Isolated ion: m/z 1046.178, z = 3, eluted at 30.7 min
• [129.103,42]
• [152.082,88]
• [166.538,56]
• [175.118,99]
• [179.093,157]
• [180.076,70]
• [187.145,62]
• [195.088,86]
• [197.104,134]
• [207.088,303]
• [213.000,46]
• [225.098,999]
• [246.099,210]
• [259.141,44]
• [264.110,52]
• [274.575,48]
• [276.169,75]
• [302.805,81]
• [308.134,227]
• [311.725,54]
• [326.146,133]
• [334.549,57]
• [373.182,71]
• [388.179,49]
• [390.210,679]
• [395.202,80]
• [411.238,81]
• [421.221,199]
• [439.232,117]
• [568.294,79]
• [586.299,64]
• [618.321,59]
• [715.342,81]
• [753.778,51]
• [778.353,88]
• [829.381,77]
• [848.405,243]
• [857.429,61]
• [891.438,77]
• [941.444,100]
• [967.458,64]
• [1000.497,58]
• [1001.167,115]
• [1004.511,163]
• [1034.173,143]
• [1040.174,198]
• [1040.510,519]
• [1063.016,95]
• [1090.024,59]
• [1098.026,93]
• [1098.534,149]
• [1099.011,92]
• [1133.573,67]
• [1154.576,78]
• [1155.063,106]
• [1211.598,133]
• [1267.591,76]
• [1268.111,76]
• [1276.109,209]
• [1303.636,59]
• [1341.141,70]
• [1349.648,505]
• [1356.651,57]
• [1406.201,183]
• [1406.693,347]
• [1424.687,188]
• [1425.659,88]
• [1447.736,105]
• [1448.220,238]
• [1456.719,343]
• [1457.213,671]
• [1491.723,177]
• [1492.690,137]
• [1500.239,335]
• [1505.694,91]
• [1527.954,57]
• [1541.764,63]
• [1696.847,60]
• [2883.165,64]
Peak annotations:
mz,ion
175.118,y1 +R
276.169,y2 +T
390.210,y3 +N
618.321,y5 +LD
778.353,y6 +C[+57.0215]
891.438,y7 +L
1004.511,y8 +L
1133.573,y9 +E
1424.687,y11 +QY
848.405,y13^2+ +RD
941.444,y15^2+ +AD
1098.026,y18^2+ +ANK
1154.576,y19^2+ +L
1211.598,y20^2+ +N
1276.109,y21^2+ +E
1349.648,y22^2+ +F
1406.201,y23^2+ +I
1456.719,y24^2+ +T
1500.239,y25^2+ +S
1000.497,y25^3+
225.098,b2 +HS
326.146,b3 +T
439.232,b4 +I
586.299,b5 +F
715.342,b6 +E
829.381,b7 +N
259.141,y2-NH3
373.182,y3-NH3
1406.693,y11-H2O
1267.591,y21-NH3^2+
1341.141,y22-NH3^2+
1448.220,y24-NH3^2+
1491.723,y25-NH3^2+
207.088,b2-H2O
308.134,b3-H2O
421.221,b4-H2O
568.294,b5-H2O
197.104,a2
411.238,a4
1040.174,p-H2O^3+
1040.510,p-NH3^3+
1098.534,y18^2+ iso1
1457.213,y24^2+ iso1
Sequences that fit:
1. HSTIFENLANKADRDQYELLC[+57.0215]LDNTR (99%)
Modifications: carbamidomethylation on C21
Intensity explained: 75%
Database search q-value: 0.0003
Order not fixed by the main ion series: A9-K11, A12-D13, R14-D15, Q16-Y17, L22-D23

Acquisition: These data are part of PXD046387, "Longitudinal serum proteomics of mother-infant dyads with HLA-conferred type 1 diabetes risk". The sample analysed here came from Homo sapiens. The sample: material: cord blood serum; clinical group: HLA-conferred type 1 diabetes risk; time: birth. Protein digestion was performed with trypsin. Acquisition: HCD on Q Exactive HF.